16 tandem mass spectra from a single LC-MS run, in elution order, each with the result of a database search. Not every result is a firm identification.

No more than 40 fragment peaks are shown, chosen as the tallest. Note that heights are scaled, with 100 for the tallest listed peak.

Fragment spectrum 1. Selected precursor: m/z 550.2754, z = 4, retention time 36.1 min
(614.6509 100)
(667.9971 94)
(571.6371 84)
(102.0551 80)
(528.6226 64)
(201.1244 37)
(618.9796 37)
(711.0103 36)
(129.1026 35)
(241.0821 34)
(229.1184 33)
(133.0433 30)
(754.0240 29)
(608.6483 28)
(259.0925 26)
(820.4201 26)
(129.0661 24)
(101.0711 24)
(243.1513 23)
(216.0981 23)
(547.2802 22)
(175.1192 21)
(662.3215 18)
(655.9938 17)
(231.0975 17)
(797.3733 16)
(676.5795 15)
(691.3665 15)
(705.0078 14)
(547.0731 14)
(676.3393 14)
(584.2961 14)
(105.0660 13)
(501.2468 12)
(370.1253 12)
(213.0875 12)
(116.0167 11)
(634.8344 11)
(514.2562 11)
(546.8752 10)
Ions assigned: 618.9796 -> y18 3+ | 229.1184 -> y4-NH3 2+ | 820.4201 -> y16 2+ | 129.0661 -> b2 | 101.0711 -> a2 | 216.0981 -> b3 | 547.2802 -> y16 3+ | 175.1192 -> y1
Peptide: GASQSQSTASHATTRPGVMAPR, 60%

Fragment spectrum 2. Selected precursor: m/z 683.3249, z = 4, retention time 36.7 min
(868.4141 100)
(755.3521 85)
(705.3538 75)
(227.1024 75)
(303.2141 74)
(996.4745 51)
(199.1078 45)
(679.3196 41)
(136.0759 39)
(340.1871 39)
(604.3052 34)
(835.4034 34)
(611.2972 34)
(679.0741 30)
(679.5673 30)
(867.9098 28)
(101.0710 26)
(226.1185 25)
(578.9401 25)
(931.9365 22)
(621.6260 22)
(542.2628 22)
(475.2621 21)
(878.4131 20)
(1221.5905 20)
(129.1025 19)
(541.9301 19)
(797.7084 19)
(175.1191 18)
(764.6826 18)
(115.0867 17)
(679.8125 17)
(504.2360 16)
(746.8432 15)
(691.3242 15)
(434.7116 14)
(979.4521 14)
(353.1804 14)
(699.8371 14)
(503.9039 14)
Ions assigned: 679.3196 -> p-NH3 4+ isotope | 136.0759 -> immonium Y | 611.2972 -> y10 2+ | 679.0741 -> p-NH3 4+ | 679.5673 -> p-NH3 4+ 2nd isotope | 867.9098 -> y15-NH3 2+ | 101.0710 -> immonium Q | 931.9365 -> y16-H2O 2+ | 1221.5905 -> y10 | 175.1191 -> y1 | 679.8125 -> p-NH3 4+ 3rd isotope | 979.4521 -> b8
Peptide: YLINAQM(+15.99)ENGDFPQQEIMGVFNR, 25% / YLINAQMENGDFPQQEIM(+15.99)GVFNR, 20%
Localization is not certain.

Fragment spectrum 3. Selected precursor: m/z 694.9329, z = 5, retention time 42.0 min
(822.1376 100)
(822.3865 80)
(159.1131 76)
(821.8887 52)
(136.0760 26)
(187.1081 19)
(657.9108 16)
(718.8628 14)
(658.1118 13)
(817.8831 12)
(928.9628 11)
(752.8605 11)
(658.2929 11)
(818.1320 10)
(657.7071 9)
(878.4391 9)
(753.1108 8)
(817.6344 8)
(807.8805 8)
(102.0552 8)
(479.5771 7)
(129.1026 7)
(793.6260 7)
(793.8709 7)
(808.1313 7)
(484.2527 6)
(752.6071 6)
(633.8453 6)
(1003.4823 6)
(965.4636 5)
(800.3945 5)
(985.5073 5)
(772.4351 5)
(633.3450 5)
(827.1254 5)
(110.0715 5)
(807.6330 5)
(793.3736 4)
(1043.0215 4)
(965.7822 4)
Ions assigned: 159.1131 -> a2 | 136.0760 -> immonium Y | 187.1081 -> b2 | 657.9108 -> y29 5+ isotope | 718.8628 -> y12 2+ | 658.1118 -> y29 5+ 2nd isotope | 928.9628 -> y16 2+ | 657.7071 -> y29 5+ | 878.4391 -> y15 2+ | 102.0552 -> immonium E | 479.5771 -> y12 3+ | 484.2527 -> y8 2+ | 800.3945 -> y13 2+ | 985.5073 -> y17 2+ | 110.0715 -> immonium H | 1043.0215 -> y18 2+
Peptide: SVGGYNDDANKQHDITGVYPEKDTGRHHFGR, 90%
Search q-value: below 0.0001 | Order not fixed by the main ion series: S1-V2, G3-H13, G17-V18, P20-D23, T24-R31

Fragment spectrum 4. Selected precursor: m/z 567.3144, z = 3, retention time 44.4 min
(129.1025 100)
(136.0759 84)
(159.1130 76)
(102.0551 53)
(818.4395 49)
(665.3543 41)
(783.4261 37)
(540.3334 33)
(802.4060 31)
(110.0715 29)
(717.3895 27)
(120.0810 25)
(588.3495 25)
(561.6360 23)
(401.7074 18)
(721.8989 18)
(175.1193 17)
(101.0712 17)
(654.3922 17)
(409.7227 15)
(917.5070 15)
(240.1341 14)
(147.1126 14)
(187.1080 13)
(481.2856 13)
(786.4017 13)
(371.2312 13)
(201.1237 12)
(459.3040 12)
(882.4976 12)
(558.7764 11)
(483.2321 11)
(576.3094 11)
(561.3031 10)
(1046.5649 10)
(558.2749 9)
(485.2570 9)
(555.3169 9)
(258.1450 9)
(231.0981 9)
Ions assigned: 129.1025 -> y1-H2O | 102.0551 -> immonium E | 818.4395 -> y7 | 665.3543 -> y12 2+ | 783.4261 -> b7 | 717.3895 -> y6 | 588.3495 -> y5 | 561.6360 -> p-NH3 3+ | 721.8989 -> y13 2+ | 409.7227 -> y7 2+ | 917.5070 -> y8 | 240.1341 -> b2-H2O | 147.1126 -> y1 | 371.2312 -> b3 | 459.3040 -> y4 | 882.4976 -> b8 | 561.3031 -> p-H2O 3+ | 555.3169 -> b5 | 258.1450 -> b2
Peptide: KELPSVEVTEEGVRK, 99%
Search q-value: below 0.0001 | Order not fixed by the main ion series: K1-E2, P4-S5, V6-E7, G12-R14

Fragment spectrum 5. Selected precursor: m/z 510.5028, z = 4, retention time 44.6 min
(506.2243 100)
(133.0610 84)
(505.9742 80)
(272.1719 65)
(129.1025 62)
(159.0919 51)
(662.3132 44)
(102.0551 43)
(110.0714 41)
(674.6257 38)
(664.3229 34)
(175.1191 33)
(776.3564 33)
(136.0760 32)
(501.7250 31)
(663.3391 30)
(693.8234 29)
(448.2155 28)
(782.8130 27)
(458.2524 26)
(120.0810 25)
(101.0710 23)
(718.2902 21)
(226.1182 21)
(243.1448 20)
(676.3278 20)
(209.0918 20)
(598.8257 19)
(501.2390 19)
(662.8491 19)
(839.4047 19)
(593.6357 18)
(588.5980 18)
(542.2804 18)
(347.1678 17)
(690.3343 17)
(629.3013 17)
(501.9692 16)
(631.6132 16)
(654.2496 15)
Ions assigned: 662.3132 -> y6 | 102.0551 -> immonium E | 110.0714 -> immonium H | 664.3229 -> y12 2+ | 175.1191 -> y1 | 448.2155 -> y4 | 101.0710 -> immonium Q | 347.1678 -> y3
Peptide: NEQAGLVGHRDVTDVTGDR, 90%
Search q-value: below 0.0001 | Order not fixed by the main ion series: N1-V7, G8-T13, D14-V15, G17-D18

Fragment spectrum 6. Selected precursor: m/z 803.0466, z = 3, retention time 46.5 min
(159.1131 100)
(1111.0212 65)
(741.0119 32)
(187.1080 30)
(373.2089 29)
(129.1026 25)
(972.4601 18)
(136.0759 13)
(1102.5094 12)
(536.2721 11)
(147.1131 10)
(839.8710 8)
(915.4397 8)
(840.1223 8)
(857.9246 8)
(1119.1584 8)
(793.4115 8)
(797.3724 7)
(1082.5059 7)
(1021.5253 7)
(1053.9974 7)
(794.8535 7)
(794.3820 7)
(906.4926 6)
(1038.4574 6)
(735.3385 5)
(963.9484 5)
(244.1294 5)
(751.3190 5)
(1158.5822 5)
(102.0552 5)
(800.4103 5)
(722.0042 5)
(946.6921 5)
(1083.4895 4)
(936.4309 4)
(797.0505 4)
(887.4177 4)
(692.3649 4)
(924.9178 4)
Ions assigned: 159.1131 -> a2 | 1111.0212 -> y20 2+ | 741.0119 -> y20 3+ | 187.1080 -> b2 | 373.2089 -> y3 | 129.1026 -> y1-H2O | 972.4601 -> y17 2+ | 136.0759 -> immonium Y | 1102.5094 -> y20-NH3 2+ | 536.2721 -> y4 | 147.1131 -> y1 | 915.4397 -> y16 2+ | 857.9246 -> y15 2+ | 793.4115 -> y7 | 797.3724 -> p-NH3 3+ | 1082.5059 -> y19 2+ | 1021.5253 -> y9 | 1053.9974 -> y18 2+ | 906.4926 -> y8 | 963.9484 -> y17-NH3 2+ | 244.1294 -> b3 | 751.3190 -> b14 2+ | 1158.5822 -> y10 | 102.0552 -> immonium E | 800.4103 -> y14 2+ | 722.0042 -> y19 3+ | 936.4309 -> b18 2+ | 692.3649 -> y6
Peptide: SVGGYNDDANKQHDITGVYPEK, 99%
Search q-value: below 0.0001 | Order not fixed by the main ion series: S1-V2, A9-Q12, G17-V18, P20-E21

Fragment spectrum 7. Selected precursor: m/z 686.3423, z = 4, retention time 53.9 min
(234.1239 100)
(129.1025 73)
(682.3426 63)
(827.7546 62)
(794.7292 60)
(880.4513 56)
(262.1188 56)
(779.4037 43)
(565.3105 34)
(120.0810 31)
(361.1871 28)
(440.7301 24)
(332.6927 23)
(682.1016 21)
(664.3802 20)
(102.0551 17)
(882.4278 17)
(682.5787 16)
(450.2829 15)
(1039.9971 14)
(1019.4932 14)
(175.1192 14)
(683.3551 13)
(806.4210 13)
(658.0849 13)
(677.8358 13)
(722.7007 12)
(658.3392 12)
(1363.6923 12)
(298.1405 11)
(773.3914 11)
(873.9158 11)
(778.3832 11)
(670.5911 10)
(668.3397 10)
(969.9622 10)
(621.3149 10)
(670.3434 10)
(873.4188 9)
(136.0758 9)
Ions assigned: 234.1239 -> a2 | 682.3426 -> y12 2+ | 827.7546 -> y22 3+ | 794.7292 -> y21 3+ | 880.4513 -> y7 | 262.1188 -> b2 | 779.4037 -> y6 | 565.3105 -> y4 | 120.0810 -> immonium F | 361.1871 -> b3 | 440.7301 -> y7 2+ | 332.6927 -> y5 2+ | 664.3802 -> y5 | 102.0551 -> immonium E | 882.4278 -> b16 2+ | 450.2829 -> y3 | 1039.9971 -> b19 2+ | 1019.4932 -> y18 2+ | 175.1192 -> y1 | 722.7007 -> y19 3+ | 1363.6923 -> y12 | 298.1405 -> int(PEA) | 773.3914 -> y14-NH3 2+ | 873.9158 -> b16-NH3 2+ | 670.5911 -> p-CH4SO 4+ isotope | 969.9622 -> y17 2+ | 670.3434 -> p-CH4SO 4+ | 873.4188 -> b16-H2O 2+
Peptide: NFVSEKVNDM(+15.99)AKPEASVTDVDFKR, 99%
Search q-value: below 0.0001 | Order not fixed by the main ion series: N1-F2, S4-E5, N8-K12, P13-S16, F22-K23

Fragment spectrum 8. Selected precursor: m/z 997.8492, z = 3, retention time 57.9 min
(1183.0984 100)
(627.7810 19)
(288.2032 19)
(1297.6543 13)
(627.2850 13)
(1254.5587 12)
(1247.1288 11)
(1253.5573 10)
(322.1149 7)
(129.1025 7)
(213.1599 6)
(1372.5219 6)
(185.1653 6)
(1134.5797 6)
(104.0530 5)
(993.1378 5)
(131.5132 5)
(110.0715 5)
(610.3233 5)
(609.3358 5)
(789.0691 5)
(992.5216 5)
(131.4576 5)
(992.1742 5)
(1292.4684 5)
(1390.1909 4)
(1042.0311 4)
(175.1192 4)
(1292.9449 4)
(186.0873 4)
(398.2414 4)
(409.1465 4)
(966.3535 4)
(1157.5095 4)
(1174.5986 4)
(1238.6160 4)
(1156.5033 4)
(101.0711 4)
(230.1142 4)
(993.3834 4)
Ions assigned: 1183.0984 -> y24 2+ | 1297.6543 -> b14 | 1247.1288 -> y25 2+ | 213.1599 -> b2 | 185.1653 -> a2 | 1134.5797 -> y23 2+ | 104.0530 -> immonium M | 110.0715 -> immonium H | 610.3233 -> b6-NH3 | 609.3358 -> b6-H2O | 992.1742 -> p-NH3 3+ | 1390.1909 -> y28 2+ | 1042.0311 -> y20 2+ | 175.1192 -> y1 | 186.0873 -> int(GQ) | 398.2414 -> b4 | 1238.6160 -> y25-NH3 2+ | 101.0711 -> immonium Q | 230.1142 -> int(QT)
Peptide: VLGQTQPGGAASVMQSAATRNEQAGLVGHR, 90%
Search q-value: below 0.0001 | Order not fixed by the main ion series: V1-L2, G3-Q4, G8-A10, A11-M14, Q15-H29

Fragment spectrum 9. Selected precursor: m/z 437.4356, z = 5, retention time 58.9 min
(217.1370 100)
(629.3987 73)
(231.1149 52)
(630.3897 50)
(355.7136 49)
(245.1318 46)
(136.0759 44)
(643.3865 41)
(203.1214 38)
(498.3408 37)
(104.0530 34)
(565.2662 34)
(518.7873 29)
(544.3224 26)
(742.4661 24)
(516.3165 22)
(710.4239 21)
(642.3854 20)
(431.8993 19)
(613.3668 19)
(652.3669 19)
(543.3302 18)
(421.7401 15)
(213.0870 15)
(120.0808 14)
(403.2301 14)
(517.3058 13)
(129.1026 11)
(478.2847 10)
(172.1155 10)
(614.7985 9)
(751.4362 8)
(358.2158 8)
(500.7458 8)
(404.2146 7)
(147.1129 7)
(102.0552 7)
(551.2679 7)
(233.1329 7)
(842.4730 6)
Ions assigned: 565.2662 -> b10 2+ | 421.7401 -> y7 2+ | 129.1026 -> y1-H2O | 478.2847 -> y8 2+ | 614.7985 -> b11 2+ | 500.7458 -> b9 2+ | 147.1129 -> y1 | 102.0552 -> immonium E | 842.4730 -> y7
Peptide: RGDEDRALSEVISETLHKK, 90%
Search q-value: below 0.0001 | Order not fixed by the main ion series: R1-S9, S13-K18

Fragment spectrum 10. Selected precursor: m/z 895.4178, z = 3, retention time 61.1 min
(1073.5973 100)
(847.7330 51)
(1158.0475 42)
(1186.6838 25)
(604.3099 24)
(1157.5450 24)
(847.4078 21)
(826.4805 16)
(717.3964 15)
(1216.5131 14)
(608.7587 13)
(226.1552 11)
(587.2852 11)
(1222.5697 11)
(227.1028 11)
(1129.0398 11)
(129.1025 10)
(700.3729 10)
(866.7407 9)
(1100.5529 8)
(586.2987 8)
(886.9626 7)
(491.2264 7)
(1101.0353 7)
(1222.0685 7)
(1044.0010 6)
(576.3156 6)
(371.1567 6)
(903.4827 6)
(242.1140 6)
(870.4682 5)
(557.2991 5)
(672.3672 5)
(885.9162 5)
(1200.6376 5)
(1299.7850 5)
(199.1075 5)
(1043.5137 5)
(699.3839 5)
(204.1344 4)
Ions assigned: 1158.0475 -> y21 2+ isotope | 1157.5450 -> y21 2+ | 1216.5131 -> y10 | 608.7587 -> y10 2+ | 1222.5697 -> y22 2+ isotope | 1129.0398 -> y20 2+ | 1222.0685 -> y22 2+ | 371.1567 -> b4 | 242.1140 -> b3 | 885.9162 -> y15 2+ | 1043.5137 -> y18 2+
Peptide: SGPEGGNTTLLSEPKPPPC(+57.02)RDLDSC(+57.02), 90%
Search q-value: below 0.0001 | Order not fixed by the main ion series: S1-P3, G6-N7, T8-L10, L11-K15, P16-C25
Likely also present: AASFNIIPSSTGAAKAVGK (2+), giving 204.1344 -> y2 | 491.2264 -> b5 | 604.3099 -> b6 | 717.3964 -> b7 | 1073.5973 -> y12 | 1186.6838 -> y13

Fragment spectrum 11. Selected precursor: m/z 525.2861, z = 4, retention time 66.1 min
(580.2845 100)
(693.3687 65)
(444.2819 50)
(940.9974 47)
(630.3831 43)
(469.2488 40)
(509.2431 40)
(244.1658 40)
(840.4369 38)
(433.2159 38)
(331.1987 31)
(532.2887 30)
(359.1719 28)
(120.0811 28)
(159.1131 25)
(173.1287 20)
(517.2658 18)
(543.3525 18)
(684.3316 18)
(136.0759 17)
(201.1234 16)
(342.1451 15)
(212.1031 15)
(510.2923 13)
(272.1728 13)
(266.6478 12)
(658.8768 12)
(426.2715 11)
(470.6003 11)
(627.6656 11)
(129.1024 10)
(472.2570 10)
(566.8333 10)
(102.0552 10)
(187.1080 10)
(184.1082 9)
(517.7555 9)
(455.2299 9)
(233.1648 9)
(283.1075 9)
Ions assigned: 532.2887 -> y4 | 136.0759 -> immonium Y | 510.2923 -> b9 2+ | 272.1728 -> y2 | 266.6478 -> y4 2+ | 658.8768 -> b12 2+ | 566.8333 -> b10 2+
Peptide: LTLNRNGLHLPSYSPYPR, 90%
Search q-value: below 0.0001 | Order not fixed by the main ion series: L1-H9, P11-S12, Y13-S14, P15-Y16, P17-R18
Likely also present: NPFLFGSNR (2+), giving 212.1031 -> b2 | 359.1719 -> b3 | 433.2159 -> y4 | 472.2570 -> b4 | 580.2845 -> y5 | 693.3687 -> y6 | 840.4369 -> y7

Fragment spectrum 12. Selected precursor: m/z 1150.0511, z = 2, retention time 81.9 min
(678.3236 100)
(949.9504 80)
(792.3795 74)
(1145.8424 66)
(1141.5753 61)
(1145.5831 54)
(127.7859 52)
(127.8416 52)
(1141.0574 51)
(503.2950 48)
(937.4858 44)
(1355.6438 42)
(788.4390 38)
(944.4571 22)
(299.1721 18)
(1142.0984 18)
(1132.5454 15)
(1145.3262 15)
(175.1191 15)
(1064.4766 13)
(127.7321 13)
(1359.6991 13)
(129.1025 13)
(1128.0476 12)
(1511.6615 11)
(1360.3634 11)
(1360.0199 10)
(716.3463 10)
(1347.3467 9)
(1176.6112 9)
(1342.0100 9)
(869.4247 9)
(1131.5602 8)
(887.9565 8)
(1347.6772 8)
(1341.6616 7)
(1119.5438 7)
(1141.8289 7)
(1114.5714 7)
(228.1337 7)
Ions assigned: 678.3236 -> y12 2+ | 949.9504 -> y17 2+ | 792.3795 -> y14 2+ | 1355.6438 -> y12 | 788.4390 -> y7 | 944.4571 -> b9 | 175.1191 -> y1 | 1511.6615 -> b14 | 716.3463 -> b7
Peptide: ITADSLDLDGYTMDEALGSRR, 90%
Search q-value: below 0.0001 | Order not fixed by the main ion series: I1-D4, S5-D7, L8-D9, G10-D14, E15-R20

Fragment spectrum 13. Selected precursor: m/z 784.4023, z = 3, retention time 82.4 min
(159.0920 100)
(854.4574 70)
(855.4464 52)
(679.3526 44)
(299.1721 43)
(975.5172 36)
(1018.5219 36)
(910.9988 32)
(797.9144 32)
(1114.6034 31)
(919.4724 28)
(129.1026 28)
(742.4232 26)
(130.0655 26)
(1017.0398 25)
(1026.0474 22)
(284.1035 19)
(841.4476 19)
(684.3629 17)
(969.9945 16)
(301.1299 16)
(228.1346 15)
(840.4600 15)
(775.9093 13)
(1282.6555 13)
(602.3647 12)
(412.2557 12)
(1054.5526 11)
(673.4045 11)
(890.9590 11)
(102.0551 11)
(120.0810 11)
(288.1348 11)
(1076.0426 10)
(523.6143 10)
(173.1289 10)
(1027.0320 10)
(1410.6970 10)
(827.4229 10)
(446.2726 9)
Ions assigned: 855.4464 -> y16 2+ | 679.3526 -> y20 3+ | 1018.5219 -> y20 2+ | 919.4724 -> y18 2+ | 969.9945 -> y19 2+ | 1282.6555 -> y11 | 1054.5526 -> y9 | 890.9590 -> y17 2+ | 102.0551 -> immonium E | 120.0810 -> immonium F | 1076.0426 -> y21 2+ | 173.1289 -> a2
Peptide: VTDPTGAGGAEIDITTVEKSFSR, 90%
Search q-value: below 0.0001 | Order not fixed by the main ion series: V1-T2, G8-I12, D13-I14, T15-R23

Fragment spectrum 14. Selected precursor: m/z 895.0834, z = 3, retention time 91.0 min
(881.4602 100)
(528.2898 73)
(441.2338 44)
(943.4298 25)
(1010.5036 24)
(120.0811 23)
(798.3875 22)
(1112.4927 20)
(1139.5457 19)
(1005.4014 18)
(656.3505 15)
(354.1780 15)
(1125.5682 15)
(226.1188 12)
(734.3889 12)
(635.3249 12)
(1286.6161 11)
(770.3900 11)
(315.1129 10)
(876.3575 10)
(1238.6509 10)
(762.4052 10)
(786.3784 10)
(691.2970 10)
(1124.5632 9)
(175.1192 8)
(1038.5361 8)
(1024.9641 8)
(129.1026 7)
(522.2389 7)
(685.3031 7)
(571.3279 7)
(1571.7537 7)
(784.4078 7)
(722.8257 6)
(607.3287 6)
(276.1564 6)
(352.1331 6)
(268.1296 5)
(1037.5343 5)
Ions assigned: 881.4602 -> y7 | 528.2898 -> y4 | 441.2338 -> y7 2+ | 943.4298 -> y16 2+ | 1010.5036 -> y8 | 120.0811 -> immonium F | 798.3875 -> b7 | 1112.4927 -> b10 | 1139.5457 -> y9 | 656.3505 -> y5 | 354.1780 -> int(PQQ) | 226.1188 -> int(PQ) | 734.3889 -> b7-CH4SO | 635.3249 -> b6 | 1286.6161 -> y10 | 770.3900 -> a7 | 315.1129 -> int(PGC(+57.02)) | 786.3784 -> y13 2+ | 691.2970 -> int(PSTFEE) | 175.1192 -> y1 | 1024.9641 -> y17 2+ | 522.2389 -> b5 | 571.3279 -> b6-CH4SO | 1571.7537 -> y13 | 784.4078 -> y6 | 607.3287 -> a6 | 352.1331 -> int(FGM(+15.99))
Peptide: GIFGM(+15.99)IYPGC(+57.02)PSTFEEPQQPQQR, 99%
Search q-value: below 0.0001 | Order not fixed by the main ion series: G1-M5, P8-C10, P11-T13, P20-Q22

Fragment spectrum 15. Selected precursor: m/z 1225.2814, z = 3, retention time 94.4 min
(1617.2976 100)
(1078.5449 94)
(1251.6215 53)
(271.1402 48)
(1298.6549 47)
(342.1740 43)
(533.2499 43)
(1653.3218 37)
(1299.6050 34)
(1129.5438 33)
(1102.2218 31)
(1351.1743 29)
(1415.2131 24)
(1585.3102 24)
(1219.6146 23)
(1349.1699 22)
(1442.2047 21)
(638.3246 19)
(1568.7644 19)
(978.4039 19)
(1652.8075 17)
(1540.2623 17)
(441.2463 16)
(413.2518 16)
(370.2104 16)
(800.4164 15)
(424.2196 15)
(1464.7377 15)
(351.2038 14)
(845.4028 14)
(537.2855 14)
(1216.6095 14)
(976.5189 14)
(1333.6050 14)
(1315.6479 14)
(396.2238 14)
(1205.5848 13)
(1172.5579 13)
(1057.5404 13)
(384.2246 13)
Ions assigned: 1617.2976 -> y29 2+ | 271.1402 -> b3 | 1298.6549 -> y23 2+ | 533.2499 -> y4 | 1653.3218 -> y30 2+ isotope | 1129.5438 -> y20 2+ | 1585.3102 -> y29-CH4SO 2+ | 1219.6146 -> p-NH3 3+ | 1349.1699 -> y24 2+ | 1442.2047 -> y25 2+ | 1568.7644 -> y28 2+ | 978.4039 -> y8 | 1652.8075 -> y30 2+ | 1540.2623 -> y27 2+ | 441.2463 -> b5 | 413.2518 -> a5 | 370.2104 -> b4 | 424.2196 -> b5-NH3 | 351.2038 -> int(PGPV) | 537.2855 -> int(PGPVW) | 1333.6050 -> y11 | 384.2246 -> int(PASK)
Peptide: VNGVAPGPVWTPIQPASKPAEMIQNLGC(+57.02)EVPM(+15.99)NR, 90%
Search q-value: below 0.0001 | Order not fixed by the main ion series: V1-G3, P8-V9, P12-Q14, P15-I23, Q24-L26, G27-V30, P31-R34

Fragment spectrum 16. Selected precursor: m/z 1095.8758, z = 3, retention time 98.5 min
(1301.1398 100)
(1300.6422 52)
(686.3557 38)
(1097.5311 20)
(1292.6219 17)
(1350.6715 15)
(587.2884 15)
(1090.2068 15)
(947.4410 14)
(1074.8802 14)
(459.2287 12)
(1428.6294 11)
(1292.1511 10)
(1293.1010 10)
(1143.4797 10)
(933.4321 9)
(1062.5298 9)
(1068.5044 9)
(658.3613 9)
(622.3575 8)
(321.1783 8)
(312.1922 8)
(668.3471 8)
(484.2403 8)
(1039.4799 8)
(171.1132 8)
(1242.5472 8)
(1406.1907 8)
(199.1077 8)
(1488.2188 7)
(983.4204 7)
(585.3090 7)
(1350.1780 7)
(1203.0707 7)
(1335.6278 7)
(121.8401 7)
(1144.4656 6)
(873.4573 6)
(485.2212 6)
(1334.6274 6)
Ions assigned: 1301.1398 -> y22 2+ isotope | 1300.6422 -> y22 2+ | 686.3557 -> b6 | 1350.6715 -> y23 2+ isotope | 587.2884 -> b5 | 1090.2068 -> p-NH3 3+ | 459.2287 -> b4 | 1428.6294 -> y11 | 1143.4797 -> y9 | 658.3613 -> a6 | 622.3575 -> b6-CH4SO | 321.1783 -> y3 | 312.1922 -> b3 | 668.3471 -> b6-H2O | 484.2403 -> y4 | 171.1132 -> a2 | 1242.5472 -> y10 | 199.1077 -> b2 | 585.3090 -> int(PLM(+15.99)QV) | 1350.1780 -> y23 2+
Peptide: TPLM(+15.99)QVPVLVDLNGNHLWVNC(+57.02)EQQYSSK, 90%
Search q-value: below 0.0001 | Order not fixed by the main ion series: T1-P2, P7-L17, N20-Q24, S26-K28

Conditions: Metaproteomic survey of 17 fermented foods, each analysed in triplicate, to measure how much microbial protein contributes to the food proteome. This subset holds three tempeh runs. The sample: material: tempeh; extract: SDS lysate, S-Trap tryptic peptides. Cleaved with trypsin. Instrument: Orbitrap Exploris 480, HCD.